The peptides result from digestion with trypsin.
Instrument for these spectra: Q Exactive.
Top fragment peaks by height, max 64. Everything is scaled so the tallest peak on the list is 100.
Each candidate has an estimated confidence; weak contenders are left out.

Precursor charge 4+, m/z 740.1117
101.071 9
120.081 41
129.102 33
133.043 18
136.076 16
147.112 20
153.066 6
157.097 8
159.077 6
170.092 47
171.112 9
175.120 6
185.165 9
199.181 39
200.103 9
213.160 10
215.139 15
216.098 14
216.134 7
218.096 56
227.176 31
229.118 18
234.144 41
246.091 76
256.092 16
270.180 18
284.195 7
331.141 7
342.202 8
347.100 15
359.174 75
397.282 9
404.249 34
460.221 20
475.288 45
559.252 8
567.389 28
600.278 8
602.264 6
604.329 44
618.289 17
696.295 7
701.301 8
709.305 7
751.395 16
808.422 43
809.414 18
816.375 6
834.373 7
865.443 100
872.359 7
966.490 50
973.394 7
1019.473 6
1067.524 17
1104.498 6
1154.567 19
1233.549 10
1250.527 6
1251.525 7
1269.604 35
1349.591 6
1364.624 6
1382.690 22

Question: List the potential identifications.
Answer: NMITGTSQADC[Carbamidomethyl]AVLIIDSTTGGFEAGISK
Certainty: confident

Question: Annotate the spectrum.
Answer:
147.11: y1
234.14: y2
404.25: y4
475.29: y5
604.33: y6
751.40: y7
808.42: y8
865.44: y9
966.49: y10
1067.52: y11
1154.57: y12
1269.60: y13
1382.69: y14
246.09: b2
359.17: b3
460.22: b4
618.29: b6
1250.53: b12
1349.59: b13
129.10: y1-H2O
216.13: y2-H2O
600.28: b6-H2O
218.10: a2
159.08: int(TG)
171.11: int(AV)
185.17: int(VL-CO)
199.18: int(LI-CO)
200.10: int(QA)
213.16: int(VL)
215.14: int(IT)
216.10: int(SQ)
227.18: int(LI)
229.12: int(ID)
284.20: int(AVL)
331.14: int(C[Carbamidomethyl]AV)
342.20: int(IID)
347.10: int(ADC[Carbamidomethyl])
397.28: int(AVLI)
101.07: imm. Q
120.08: imm. F
133.04: imm. C(cam)
1251.53: b12 M+1